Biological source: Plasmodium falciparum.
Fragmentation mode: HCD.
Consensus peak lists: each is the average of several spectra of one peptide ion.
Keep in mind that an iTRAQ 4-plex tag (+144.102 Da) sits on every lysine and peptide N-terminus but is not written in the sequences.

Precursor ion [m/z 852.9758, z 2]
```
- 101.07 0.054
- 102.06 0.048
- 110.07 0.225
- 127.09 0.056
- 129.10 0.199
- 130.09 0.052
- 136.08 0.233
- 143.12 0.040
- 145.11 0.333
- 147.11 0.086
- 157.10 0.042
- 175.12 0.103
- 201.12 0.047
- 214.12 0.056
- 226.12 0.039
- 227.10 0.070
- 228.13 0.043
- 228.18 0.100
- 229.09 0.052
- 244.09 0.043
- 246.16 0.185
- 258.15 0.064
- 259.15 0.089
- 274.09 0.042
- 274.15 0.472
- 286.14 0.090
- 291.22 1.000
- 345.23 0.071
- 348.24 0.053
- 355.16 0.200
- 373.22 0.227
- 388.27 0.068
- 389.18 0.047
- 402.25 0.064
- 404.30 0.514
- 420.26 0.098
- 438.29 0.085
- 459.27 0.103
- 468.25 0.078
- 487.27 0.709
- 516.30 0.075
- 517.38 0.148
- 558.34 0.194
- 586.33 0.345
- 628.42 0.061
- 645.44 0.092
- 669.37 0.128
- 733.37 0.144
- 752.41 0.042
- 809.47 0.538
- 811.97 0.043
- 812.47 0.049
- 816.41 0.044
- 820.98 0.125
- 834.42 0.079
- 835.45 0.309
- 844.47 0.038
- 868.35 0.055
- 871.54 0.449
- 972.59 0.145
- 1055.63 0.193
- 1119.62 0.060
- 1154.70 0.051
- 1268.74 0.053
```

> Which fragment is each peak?
m/z 101.07: immonium Q
m/z 102.06: immonium E
m/z 145.11: whole tag
m/z 214.12: int(VN)
m/z 227.10: int(PE)
m/z 246.16: a1+
m/z 274.15: b1+
m/z 291.22: y1+
m/z 345.23: a2+
m/z 355.16: int(PEQ)
m/z 373.22: b2+
m/z 404.30: y2+
m/z 459.27: a3+
m/z 468.25: int(PEQI)
m/z 487.27: b3+
m/z 517.38: y3+
m/z 558.34: a4+
m/z 586.33: b4+
m/z 628.42: y4-NH3+
m/z 645.44: y4+
m/z 669.37: b5-CH4SO+
m/z 733.37: b5+
m/z 816.41: b6-H2O+
m/z 820.98: precursor-CH4SO++
m/z 834.42: b6+
m/z 871.54: y6+
m/z 972.59: y7+
m/z 1055.63: y8-CH4SO+
m/z 1119.62: y8+
m/z 1154.70: y9-CH4SO+
m/z 1268.74: y10-CH4SO+

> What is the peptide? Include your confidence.
EVNVM[Oxidation]TPEQILK (almost certain)

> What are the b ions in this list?
b1, b2, b3, b4, b5 and b6.

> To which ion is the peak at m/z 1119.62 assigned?
mz=1119.62; ion=y8+; description=the last 8 residues (MTPEQILK), charge 1+

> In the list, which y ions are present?
y1, y2, y3, y4, y6, y7 and y8.